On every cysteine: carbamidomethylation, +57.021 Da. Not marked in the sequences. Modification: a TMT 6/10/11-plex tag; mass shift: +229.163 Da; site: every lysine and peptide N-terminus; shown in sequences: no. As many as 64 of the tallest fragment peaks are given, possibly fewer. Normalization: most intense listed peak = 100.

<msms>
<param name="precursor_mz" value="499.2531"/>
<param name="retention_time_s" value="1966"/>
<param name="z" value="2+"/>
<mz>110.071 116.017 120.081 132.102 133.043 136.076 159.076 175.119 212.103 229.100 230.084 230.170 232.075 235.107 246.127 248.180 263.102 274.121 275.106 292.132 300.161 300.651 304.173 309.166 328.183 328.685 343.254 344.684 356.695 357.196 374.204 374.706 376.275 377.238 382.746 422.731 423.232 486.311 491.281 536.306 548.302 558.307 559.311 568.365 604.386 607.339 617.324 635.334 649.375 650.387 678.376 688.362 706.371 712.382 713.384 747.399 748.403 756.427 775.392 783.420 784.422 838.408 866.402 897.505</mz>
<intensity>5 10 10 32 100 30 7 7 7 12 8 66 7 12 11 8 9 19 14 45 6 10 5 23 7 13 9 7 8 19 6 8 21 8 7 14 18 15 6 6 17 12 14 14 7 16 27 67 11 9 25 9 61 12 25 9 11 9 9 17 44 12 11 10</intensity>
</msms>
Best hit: FNGSACL, probability 0.99
PTMs: only the fixed ones; Calculated monoisotopic mass: 996.4902 Da; Intensity explained: 49%; Backbone bonds with an ion: 6 of 6; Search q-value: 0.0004; From protein: Transcription elongation factor GreA (greA, A0A6P1ZF52); Residues: 155-161; Taxon: Oceanidesulfovibrio marinus
Interpreted peaks:
120.081 Imm-F
132.102 y(1)
133.043 Imm-C(cam)
230.170 tag ion
274.121 y(2)-H2O
292.132 y(2)
377.238 b(1)
491.281 b(2)
548.302 b(3)
607.339 a(4)
617.324 b(4)-H2O
635.334 b(4)
678.376 a(5)
688.362 b(5)-H2O
706.371 b(5)
838.408 a(6)
866.402 b(6)

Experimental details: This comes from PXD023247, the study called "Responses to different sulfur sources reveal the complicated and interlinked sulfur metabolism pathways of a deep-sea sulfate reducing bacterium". The material is from Oceanidesulfovibrio marinus. The protein sample was treated with trypsin for digestion. Instrument = Q Exactive Plus; fragmentation = HCD.